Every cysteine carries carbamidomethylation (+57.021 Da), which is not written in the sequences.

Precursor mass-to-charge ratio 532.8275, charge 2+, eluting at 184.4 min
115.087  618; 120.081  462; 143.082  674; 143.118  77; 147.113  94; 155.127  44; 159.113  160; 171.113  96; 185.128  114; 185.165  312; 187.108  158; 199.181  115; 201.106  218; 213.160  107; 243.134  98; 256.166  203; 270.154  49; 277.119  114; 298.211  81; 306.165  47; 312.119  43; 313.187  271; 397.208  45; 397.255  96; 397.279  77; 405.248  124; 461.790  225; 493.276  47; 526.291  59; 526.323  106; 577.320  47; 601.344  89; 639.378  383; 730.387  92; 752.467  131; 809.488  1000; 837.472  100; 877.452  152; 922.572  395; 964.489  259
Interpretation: (carb)-VIGIIEHLK 99%
Molecular formula: C49H85N13O13
Matched intensity: 61%
Protein match: DNA ligase 4 (LIG4, P49917)
Protein's organism: Homo sapiens
Stretches of unproven order: I5-E6, H7-L8
Ion assignments:
115.087  618 = a1; 120.081  462 = unassigned; 143.082  674 = b1; 143.118  77 = internal-IG-CO; 147.113  94 = y1; 155.127  44 = unassigned; 159.113  160 = unassigned; 171.113  96 = internal-IG; 185.128  114 = unassigned; 185.165  312 = unassigned; 187.108  158 = unassigned; 199.181  115 = unassigned; 201.106  218 = unassigned; 213.160  107 = unassigned; 243.134  98 = internal-IE; 256.166  203 = b2; 270.154  49 = unassigned; 277.119  114 = unassigned; 298.211  81 = unassigned; 306.165  47 = unassigned; 312.119  43 = unassigned; 313.187  271 = b3; 397.208  45 = unassigned; 397.255  96 = y3; 397.279  77 = internal-IGII; 405.248  124 = y7++; 461.790  225 = y8++; 493.276  47 = internal-IIEH; 526.291  59 = unassigned; 526.323  106 = unassigned; 577.320  47 = unassigned; 601.344  89 = unassigned; 639.378  383 = y5; 730.387  92 = unassigned; 752.467  131 = y6; 809.488  1000 = y7; 837.472  100 = unassigned; 877.452  152 = unassigned; 922.572  395 = y8; 964.489  259 = unassigned

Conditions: The material is from Homo sapiens. The sample was digested using trypsin. Spectra were acquired by HCD fragmentation.